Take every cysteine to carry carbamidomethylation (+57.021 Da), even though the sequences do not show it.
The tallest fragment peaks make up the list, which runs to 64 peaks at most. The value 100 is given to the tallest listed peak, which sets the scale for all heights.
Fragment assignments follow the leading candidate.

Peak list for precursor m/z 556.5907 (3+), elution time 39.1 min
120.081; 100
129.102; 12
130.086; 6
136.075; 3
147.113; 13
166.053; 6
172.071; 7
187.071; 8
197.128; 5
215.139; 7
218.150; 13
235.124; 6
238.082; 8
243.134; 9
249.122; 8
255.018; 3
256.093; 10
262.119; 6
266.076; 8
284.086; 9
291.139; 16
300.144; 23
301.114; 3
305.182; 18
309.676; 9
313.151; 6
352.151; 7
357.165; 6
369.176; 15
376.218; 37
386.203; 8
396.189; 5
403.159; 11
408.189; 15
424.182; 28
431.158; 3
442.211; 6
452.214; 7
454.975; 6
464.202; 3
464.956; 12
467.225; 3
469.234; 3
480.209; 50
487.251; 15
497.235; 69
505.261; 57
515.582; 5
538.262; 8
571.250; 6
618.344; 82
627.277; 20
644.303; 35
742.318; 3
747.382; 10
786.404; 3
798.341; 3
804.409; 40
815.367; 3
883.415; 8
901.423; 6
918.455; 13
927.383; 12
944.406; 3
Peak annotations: imm(F) at 120.081 | y1-H2O at 129.102 | y1-NH3 at 130.086 | y1 at 147.113 | int(NG) at 172.071 | int(GE) at 187.071 | int(EL-CO) at 215.139 | y2 at 218.150 | int(EL) at 243.134 | int(FN) at 262.119 | int(GDQ) at 301.114 | y3 at 305.182 | y6++ at 309.676 | y4 at 376.218 | y5-H2O at 487.251 | y5 at 505.261 | y6 at 618.344 | y7 at 747.382 | y8-H2O at 786.404 | y8 at 804.409 | y9-NH3 at 901.423 | y9 at 918.455
Ranked matches:
1. (+42.01)-M(+15.99)LGDQFNGELEASAK: 99%
Formula: C70H110N18O27S; Precursor mass error: -0.3 ppm; Bonds covered: 9 of 14; Protein: Bcl-2-like protein 15 (BCL2L15, Q5TBC7); Residues: 59-73; Organism: Homo sapiens; Order not fixed by the main ion series: M1-F6

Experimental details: Species of origin: Homo sapiens. The digest was prepared with trypsin. The spectra were recorded with HCD fragmentation.